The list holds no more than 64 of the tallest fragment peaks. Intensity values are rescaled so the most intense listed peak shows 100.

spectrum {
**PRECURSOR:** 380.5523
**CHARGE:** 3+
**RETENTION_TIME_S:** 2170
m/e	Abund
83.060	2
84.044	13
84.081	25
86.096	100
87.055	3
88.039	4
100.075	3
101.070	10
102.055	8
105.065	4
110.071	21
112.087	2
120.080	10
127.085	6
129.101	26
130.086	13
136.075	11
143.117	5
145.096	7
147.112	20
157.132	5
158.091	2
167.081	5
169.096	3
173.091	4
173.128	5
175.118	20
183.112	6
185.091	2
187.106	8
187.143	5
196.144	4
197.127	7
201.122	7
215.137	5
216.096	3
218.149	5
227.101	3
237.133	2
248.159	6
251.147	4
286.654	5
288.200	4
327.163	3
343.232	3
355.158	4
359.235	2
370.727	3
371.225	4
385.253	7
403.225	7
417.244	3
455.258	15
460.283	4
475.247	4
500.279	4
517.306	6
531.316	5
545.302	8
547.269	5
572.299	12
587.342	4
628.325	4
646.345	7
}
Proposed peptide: KPSAALPEQAK (very high, 99%)
Monoisotopic mass: 1138.6346 Da | Mass error: +0.4 ppm | Explained intensity: 52% | Protein's organism: Mus musculus | Residues the ladder does not order: K1-A5, E8-Q9
Interpreted peaks: immonium E-H2O 84.04; immonium K-NH3 84.08; immonium L/I 86.10; immonium Q 101.07; immonium E 102.06; b2-NH3^2 105.07; y1-H2O 129.10; y1-NH3 130.09; y1 147.11; y2-NH3 201.12; y2 218.15; y5^2 286.65; int. PSAA 327.16; int. PEQ 355.16; b5 455.26; y4 475.25; y5 572.30

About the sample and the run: Biological source: Mus musculus. Sample details: treatment: proximity labeling with Lamp1 bait. Protease for the digest: trypsin. Instrument and fragmentation method: Q Exactive, HCD.